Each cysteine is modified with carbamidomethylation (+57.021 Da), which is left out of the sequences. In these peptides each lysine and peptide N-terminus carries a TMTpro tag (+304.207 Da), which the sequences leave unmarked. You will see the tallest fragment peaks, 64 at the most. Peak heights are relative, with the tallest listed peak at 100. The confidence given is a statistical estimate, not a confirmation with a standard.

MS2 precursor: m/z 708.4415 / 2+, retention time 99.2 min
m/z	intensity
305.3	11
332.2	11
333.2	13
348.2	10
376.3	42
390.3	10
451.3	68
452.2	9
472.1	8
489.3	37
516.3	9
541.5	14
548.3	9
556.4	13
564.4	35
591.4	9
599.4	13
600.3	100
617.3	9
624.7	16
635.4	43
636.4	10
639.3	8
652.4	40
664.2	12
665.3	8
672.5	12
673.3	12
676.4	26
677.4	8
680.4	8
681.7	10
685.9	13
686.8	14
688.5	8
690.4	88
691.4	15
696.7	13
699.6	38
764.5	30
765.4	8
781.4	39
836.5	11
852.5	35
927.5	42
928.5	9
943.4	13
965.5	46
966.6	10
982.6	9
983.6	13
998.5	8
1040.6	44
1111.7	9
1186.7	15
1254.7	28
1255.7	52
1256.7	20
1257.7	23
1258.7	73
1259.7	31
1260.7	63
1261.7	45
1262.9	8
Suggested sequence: ALYEALK (0.50) or ALYEAIK (0.50)
Precursor neutral mass: 1414.868 Da
Fragment matches (best match):
- 451.3: y1
- 965.5: b6
- 1040.6: y6
- 635.4: y3
- 927.5: y5
- 376.3: b1
- 652.4: b3
- 781.4: b4
- 699.6: prec-H2O++
- 489.3: b2
- 564.4: y2
- 852.5: b5
- 764.5: y4
- 966.6: b6 iso1
- 636.4: y3 iso1
- 348.2: a1
- 452.2: y1 iso1
- 928.5: y5 iso1
- 765.4: y4 iso1

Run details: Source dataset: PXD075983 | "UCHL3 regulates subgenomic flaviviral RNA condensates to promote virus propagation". Organism(s): Homo sapiens. The study asks which host proteins associate with Zika virus subgenomic flaviviral RNA (sfRNA) during infection. HEK293 cells expressing a BoxB-tagged sfRNA or a control RNA motif together with the BASU biotin ligase were infected with Zika virus or mock-infected, and biotinylated proteins were captured on streptavidin and quantified by isobaric-labelled LC-MS/MS. Recorded for this sample: strain: HEK293; material: streptavidin pulldown of cell lysate; extract: biotinylated proteins (BASU proximity labelling, streptavidin enrichment); mixed conditions: ZIKV sfRNA-BoxB or control RNA motif, Zika virus or mock infection. The proteins underwent trypsin digestion. Instrument used: Q Exactive HF. Fragmentation used: CID. Fragment masses are of low resolution, good to about 0.5 m/z.